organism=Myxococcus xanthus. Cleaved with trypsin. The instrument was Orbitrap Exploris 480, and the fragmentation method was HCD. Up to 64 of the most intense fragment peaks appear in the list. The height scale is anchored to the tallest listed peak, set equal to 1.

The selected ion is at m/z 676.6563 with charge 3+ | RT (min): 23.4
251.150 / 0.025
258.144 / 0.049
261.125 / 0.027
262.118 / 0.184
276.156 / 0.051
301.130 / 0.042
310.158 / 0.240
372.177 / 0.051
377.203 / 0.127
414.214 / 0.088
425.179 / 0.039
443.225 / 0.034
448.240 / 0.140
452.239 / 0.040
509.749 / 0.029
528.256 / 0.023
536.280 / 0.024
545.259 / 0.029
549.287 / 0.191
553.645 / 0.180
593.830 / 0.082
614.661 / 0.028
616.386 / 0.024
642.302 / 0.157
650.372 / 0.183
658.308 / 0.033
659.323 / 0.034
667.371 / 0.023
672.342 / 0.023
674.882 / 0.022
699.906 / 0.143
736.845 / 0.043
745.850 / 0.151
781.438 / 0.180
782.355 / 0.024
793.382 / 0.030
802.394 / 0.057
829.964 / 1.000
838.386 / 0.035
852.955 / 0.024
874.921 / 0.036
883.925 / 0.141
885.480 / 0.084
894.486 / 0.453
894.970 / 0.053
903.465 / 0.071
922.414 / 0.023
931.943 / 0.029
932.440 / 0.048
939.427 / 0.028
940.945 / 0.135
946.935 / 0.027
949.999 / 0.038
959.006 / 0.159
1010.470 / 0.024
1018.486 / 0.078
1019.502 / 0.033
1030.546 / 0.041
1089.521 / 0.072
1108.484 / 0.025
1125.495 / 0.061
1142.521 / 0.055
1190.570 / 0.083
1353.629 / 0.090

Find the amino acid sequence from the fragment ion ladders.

Taking the precursor at m/z 676.6563 with its charge of 3+, we get a neutral mass of 2026.947 Da.

Start at 19.018 (water plus a proton) and follow the y series from the C-terminus:
y2 276.156: +257.138 = a gap that may be E + K, or R + T (this step gives no order)
y3 377.203: +101.047 = T
y4 448.240: +71.037 = A
y5 549.287: +101.047 = T
y6 903.465: +354.178 = K(+226.08)
y7 1018.486: +115.021 = D
y8 1089.521: +71.035 = A
y9 1190.570: +101.049 = T
y10 1353.629: +163.059 = Y
MH+ - last y ion: 674.33 = a gap (residues unknown)

b ions in order from the N-terminus, measured from a proton (1.007):
b2 262.118: +261.111 = a gap that may be F + N (this step gives no order)
b3 425.179: +163.061 = Y
b? 838.386: +413.207 = a gap (residues unknown)
b? 939.427: +101.041 = T
b? 1010.470: +71.043 = A
b? 1125.495: +115.025 = D

b 425.179 plus y 1353.629 differs from the neutral mass plus two protons by 250.15 = a gap that may be H + L/I (this step gives no order)

From these steps alone: [gap 261.111]Y[gap 250.15]YTADK(+226.08)TAT[gap 257.138].

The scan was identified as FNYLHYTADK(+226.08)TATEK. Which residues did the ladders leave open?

FN weighs 261.111, for the gap of 261.111.
LH weighs 250.143, for the gap of 250.15.
EK weighs 257.138, for the gap of 257.138.
Calculated mass 2026.946 Da; observed 2026.947 Da.

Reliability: 90%
Peak annotations: y2 (276.156); y3 (377.203); y4 (448.240); y5 (549.287); y6 (903.465); y6++ (452.239); y7 (1018.486); y7++ (509.749); y8 (1089.521); y8++ (545.259); y9 (1190.570); y10 (1353.629); y11++ (745.850); y12++ (802.394); y13++ (883.925); y14++ (940.945); b2 (262.118); b3 (425.179); b6 (838.386); b7 (939.427); b8 (1010.470); b9 (1125.495); y2-H2O (258.144); y6-H2O++ (443.225); y11-H2O++ (736.845); y12-H2O++ (793.382); y13-H2O++ (874.921); y14-H2O++ (931.943); b5-NH3 (658.308); b7-NH3 (922.414); b9-NH3 (1108.484); b11-NH3++ (782.355); int(YLH) (414.214); int(NYLH) (528.256); y14-H2O++ 13C (932.440)